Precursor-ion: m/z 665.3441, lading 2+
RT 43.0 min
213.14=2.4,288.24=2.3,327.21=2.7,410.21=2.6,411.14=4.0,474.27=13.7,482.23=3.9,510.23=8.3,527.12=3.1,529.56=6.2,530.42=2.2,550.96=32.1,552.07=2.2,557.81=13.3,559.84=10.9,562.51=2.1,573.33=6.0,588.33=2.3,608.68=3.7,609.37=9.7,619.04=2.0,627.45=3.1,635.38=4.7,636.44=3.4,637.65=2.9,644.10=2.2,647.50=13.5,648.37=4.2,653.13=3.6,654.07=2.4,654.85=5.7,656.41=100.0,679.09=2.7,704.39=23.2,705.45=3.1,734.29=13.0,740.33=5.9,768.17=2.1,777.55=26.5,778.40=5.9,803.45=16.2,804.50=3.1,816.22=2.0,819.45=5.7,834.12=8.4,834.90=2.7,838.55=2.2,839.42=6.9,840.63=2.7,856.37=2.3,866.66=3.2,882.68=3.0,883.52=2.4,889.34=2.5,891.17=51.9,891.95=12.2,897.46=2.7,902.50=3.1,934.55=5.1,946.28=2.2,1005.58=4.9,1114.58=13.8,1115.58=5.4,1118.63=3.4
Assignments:
* 288.24 = y2+
* 410.21 = b4-H2O+
* 411.14 = b4-NH3+
* 474.27 = y4+
* 510.23 = b5-NH3+
* 557.81 = y10++
* 573.33 = y5+
* 609.37 = b6-NH3+
* 656.41 = p-H2O++
* 704.39 = y6+
* 705.45 = y6+ iso1
* 740.33 = b7-NH3+
* 803.45 = y7+
* 804.50 = y7+ iso1
* 839.42 = b8-NH3+
* 856.37 = b8+
* 902.50 = y8+
* 1114.58 = y10+
* 1115.58 = y10+ iso1
Peptide candidates: {"QSPDVVMVGEIR": "99%"}
PTMs: none; Formula: C56H96N16O19S; Theoretical neutral mass: 1328.6758 Da; Intensity explained: 46%; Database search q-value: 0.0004; Residues whose order the peaks leave open: Q1-S2, P3-D4, G9-E10, I11-R12

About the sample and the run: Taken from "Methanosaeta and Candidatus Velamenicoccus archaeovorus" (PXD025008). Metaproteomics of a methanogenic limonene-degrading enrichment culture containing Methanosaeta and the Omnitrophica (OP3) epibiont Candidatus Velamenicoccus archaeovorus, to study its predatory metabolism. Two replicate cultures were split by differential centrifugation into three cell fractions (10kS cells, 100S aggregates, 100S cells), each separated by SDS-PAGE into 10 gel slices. Conditions of this sample: run type: fraction series; organism: Methanosaeta and Candidatus Velamenicoccus archaeovorus (enrichment culture); material: cells; medium: methanogenic medium with limonene as carbon source; extract: 10 000 S pellet (10kS cells); fraction: gel slice 04. Digestion enzyme: trypsin. The mass spectrometer used was LTQ Orbitrap Velos, with CID as the fragmentation method. Fragment m/z values are accurate only to about 0.5.